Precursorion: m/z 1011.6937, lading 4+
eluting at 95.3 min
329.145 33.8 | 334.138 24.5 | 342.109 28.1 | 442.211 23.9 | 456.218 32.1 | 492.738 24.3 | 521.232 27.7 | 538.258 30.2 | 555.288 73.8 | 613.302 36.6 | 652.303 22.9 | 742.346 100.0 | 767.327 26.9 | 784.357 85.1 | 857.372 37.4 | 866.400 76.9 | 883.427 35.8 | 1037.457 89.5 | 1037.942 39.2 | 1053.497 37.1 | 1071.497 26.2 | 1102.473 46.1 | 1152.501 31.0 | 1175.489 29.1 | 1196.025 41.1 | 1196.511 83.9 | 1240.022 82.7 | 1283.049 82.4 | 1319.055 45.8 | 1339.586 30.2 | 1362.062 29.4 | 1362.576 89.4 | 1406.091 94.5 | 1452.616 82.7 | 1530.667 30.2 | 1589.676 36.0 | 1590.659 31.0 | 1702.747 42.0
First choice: LNNNVNDVTSYSSASSSTENAADLHNYNGFDEHTEAR, 99%
Modified residues: none | Monoisotopic mass: 4042.7438 Da | Precursor error: +0.5 ppm | From protein: Pleiotropic ABC efflux transporter of multiple drugs (PDR5, P33302) | Position in protein: 6-42 | Protein's organism: Saccharomyces cerevisiae | Measured neutral mass: 4042.746 Da
Peak identities: int VND = 329.145, b4 = 456.218, b5-NH3 = 538.258, b5 = 555.288, y5 = 613.302, b6-NH3 = 652.303, y6 = 742.346, b7-NH3 = 767.327, b7 = 784.357, y7 = 857.372, b8-NH3 = 866.400, b8 = 883.427, y18++ = 1037.457, b10-H2O = 1053.497, b10 = 1071.497, y20++ = 1152.501, y10 = 1175.489, y21++ = 1196.025, y23++ = 1283.049, y25++ = 1362.062, y12 = 1452.616, y28++ = 1530.667, y13 = 1589.676, y14 = 1702.747

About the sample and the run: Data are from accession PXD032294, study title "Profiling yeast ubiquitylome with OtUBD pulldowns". The sample was prepared from Saccharomyces cerevisiae. Sample details: material: whole cell lysate, affinity pulldown eluate; medium: YPD; time: mid-exponential phase. The proteins had been digested by trypsin. Measurements were performed with Q Exactive as the instrument.